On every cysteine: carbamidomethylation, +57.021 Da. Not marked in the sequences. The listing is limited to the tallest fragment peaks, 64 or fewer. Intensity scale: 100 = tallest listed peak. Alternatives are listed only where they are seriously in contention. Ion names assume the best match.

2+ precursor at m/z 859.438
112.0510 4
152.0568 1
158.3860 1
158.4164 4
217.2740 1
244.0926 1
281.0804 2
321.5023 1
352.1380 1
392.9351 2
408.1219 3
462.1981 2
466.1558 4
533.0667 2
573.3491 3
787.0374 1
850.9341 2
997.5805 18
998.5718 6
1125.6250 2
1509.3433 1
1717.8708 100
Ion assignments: 1717.8708: prec, 997.5805: y9, 573.3491: y5, 1125.6250: y10, 462.1981: b4, 850.9341: prec-NH3^2
Rank 1: AFNEMQPIVDRQAAK
Chance of being right: 90%
Modified residues: none
Calculated monoisotopic mass: 1716.8617 Da
Explained intensity: 78%
Backbone bonds with an ion: 4 of 14
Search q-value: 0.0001
Source protein: Small ribosomal subunit protein bS20 (rpsT, P0A7U9)
Location: 50-64
Organism: Escherichia coli
Neutral mass: 1716.861 Da
Order not shown by the fragments: A1-E4, P7-D10, R11-K15

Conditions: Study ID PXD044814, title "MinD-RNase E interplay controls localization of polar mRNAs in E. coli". Sample: Escherichia coli. Sample conditions: strain: chi1488 (minicell-producing); material: minicells (cell poles); extract: anti-GFP pull-down of MS2-GFP-bound RNA, on-bead tryptic digest. Protein cleavage by trypsin. The peptides were measured on Q Exactive Plus. The peak lists were processed by MaxQuant, which moves fragments of known charge to their 1+ m/z.